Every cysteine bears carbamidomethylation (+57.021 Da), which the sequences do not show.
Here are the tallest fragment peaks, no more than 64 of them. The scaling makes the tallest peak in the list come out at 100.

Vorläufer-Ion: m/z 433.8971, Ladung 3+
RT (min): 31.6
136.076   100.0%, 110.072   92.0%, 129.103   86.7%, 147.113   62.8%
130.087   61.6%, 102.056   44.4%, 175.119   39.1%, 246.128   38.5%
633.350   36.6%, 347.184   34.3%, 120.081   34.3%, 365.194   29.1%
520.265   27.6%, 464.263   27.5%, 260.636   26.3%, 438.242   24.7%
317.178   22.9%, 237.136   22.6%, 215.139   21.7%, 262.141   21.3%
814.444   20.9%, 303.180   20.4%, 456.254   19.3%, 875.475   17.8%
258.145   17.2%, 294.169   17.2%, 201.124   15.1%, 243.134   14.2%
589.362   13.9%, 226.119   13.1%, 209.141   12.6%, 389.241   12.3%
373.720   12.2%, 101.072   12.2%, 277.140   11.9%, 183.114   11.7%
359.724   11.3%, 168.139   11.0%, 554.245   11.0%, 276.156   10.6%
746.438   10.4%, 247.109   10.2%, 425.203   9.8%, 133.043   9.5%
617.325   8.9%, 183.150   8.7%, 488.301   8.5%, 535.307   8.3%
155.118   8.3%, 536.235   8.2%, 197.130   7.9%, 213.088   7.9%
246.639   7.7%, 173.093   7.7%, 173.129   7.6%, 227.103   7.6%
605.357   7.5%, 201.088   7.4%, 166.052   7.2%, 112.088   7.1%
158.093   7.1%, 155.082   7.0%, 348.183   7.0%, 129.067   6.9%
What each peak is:
102.056 → Imm-E
110.072 → Imm-H
112.088 → Imm-R-17
129.103 → y1-18
130.087 → y1-17
136.076 → Imm-Y
147.113 → y1
215.139 → EL-28 internal
227.103 → PE internal
243.134 → EL internal
260.636 → b4^2
262.141 → y2
276.156 → b2-18
277.140 → b2-17
294.169 → b2
317.178 → b5^2
373.720 → b6^2
425.203 → y3
438.242 → b7^2
520.265 → b4
536.235 → y4-18
554.245 → y4
605.357 → a5
633.350 → b5
746.438 → b6
875.475 → b7
ID: HRPELIEYDK, probability 0.99
Elemental formula: C58H90N16O18; Share of listed intensity explained: 58%; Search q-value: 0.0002; Protein's organism: Homo sapiens; Measured neutral mass: 1298.669 Da; Order taken from the database: H1-R2, P3-E4

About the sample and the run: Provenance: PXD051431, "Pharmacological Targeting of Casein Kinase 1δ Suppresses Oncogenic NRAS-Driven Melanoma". The sample was sourced from Homo sapiens. Conditions of this sample: strain: SK-MEL-103; material: cells; treatment: bait: FLAG-S-NRAS Q61R; extract: tandem affinity purification (anti-FLAG then S-protein). Protease: trypsin. For these measurements the instrument was Q Exactive and fragmentation was done by HCD.